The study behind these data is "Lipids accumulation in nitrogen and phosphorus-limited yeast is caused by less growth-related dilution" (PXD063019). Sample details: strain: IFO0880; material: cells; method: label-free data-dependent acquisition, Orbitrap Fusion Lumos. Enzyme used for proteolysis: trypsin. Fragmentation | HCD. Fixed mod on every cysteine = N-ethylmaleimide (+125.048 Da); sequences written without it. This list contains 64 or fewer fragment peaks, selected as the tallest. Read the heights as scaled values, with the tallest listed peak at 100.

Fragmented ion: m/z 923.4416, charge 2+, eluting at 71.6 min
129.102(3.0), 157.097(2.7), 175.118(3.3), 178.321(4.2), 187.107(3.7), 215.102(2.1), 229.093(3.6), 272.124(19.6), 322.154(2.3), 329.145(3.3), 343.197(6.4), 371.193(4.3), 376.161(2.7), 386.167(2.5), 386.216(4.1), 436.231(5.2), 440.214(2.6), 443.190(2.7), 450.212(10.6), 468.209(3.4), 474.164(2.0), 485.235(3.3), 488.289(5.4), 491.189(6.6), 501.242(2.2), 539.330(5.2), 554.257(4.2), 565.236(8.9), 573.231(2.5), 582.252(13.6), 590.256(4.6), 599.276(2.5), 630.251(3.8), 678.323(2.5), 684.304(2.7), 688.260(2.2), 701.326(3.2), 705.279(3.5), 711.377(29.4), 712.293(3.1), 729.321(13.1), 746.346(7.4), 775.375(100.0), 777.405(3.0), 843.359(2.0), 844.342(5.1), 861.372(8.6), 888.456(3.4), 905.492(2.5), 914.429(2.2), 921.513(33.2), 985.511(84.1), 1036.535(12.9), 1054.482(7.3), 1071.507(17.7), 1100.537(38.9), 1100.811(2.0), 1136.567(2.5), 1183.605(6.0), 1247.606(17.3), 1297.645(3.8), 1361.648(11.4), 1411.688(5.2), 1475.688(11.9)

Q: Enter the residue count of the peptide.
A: Peptide length = 16 residues.

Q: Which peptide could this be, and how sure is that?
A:
#1 GVDVNNFDPIPLDQM(ox)R (0.99)

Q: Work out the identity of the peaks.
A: y1 = 175.118; y2 = 322.154; y3 = 450.212; y4 = 565.236; y5 = 678.323; y6 = 775.375; y7 = 888.456; y8 = 985.511; y9 = 1100.537; y10 = 1247.606; y11 = 1361.648; y12 = 1475.688; b2 = 157.097; b3 = 272.124; b4 = 371.193; b5 = 485.235; b6 = 599.276; b7 = 746.346; b8 = 861.372; b10 = 1071.507; y3-CH4SO = 386.216; y4-CH4SO = 501.242; y6-CH4SO = 711.377; y8-CH4SO = 921.513; y9-CH4SO = 1036.535; y10-CH4SO = 1183.605; y11-CH4SO = 1297.645; y12-CH4SO = 1411.688; b5-NH3 = 468.209; b6-NH3 = 582.252; b7-NH3 = 729.321; b8-H2O = 843.359; b8-NH3 = 844.342; b10-NH3 = 1054.482; a2 = 129.102; a4 = 343.197; parent-H2O++ = 914.429; internal-VD-CO = 187.107; internal-VD = 215.102; internal-NN = 229.093; internal-DVN = 329.145; internal-NNF = 376.161; internal-DVNN = 443.190; internal-NNFD = 491.189

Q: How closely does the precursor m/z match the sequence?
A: Theoretical m/z = 923.4436, thus error = -2.2 ppm.

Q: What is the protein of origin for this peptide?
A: BY PROTMAP: gi|472586288|gb|EMS23816.1| glycogen synthase kinase 3 beta [Rhodosporidium toruloides NP11] (FGENESH: predicted gene_12.171, A0A0K3CNT7, Rhodotorula toruloides), residues 505 to 520 (shared; other genes: 2).

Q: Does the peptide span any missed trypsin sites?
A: Missed cleavages: none.